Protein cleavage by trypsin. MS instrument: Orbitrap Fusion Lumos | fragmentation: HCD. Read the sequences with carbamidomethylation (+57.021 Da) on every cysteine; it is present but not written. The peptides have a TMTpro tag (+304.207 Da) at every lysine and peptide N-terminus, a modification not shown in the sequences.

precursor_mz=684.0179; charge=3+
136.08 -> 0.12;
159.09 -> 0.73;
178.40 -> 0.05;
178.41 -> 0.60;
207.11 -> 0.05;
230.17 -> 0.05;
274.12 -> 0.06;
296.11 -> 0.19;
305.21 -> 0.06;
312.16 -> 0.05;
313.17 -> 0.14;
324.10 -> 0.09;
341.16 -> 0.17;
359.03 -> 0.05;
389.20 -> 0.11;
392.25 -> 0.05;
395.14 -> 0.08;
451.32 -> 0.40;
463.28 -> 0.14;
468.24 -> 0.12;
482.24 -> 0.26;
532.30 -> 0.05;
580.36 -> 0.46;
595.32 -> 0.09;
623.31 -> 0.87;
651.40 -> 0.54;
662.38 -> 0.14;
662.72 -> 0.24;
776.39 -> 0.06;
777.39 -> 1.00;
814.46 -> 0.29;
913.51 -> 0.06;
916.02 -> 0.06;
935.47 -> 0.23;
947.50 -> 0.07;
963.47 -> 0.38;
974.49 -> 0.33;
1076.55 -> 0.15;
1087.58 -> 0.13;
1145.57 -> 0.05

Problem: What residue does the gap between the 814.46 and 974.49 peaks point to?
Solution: Here the gap is 160.03, a match for cysteine (C) with carbamidomethylation with its residue mass of 160.03.

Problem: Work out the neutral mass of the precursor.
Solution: 2049.032 Da, which is the difference m/z − 1.00728 multiplied by 3.

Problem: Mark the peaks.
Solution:
- 451.32: y1 +K
- 580.36: y2 +E
- 651.40: y3 +A
- 814.46: y4 +Y
- 974.49: y5 +C
- 1087.58: y6 +I
- 392.25: b1 +S
- 463.28: b2 +A
- 623.31: b3 +C
- 777.39: b5 +PG
- 963.47: b6 +W
- 1076.55: b7 +I
- 595.32: a3
- 935.47: a6
- 274.12: int(IC)
- 296.11: int(CY-CO)
- 324.10: int(CY)
- 341.16: int(PGW)
- 395.14: int(CYA)
- 136.08: imm Y
- 159.09: imm W
- 305.21: whole tag

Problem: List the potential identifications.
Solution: SACPGWICYAEK, 99%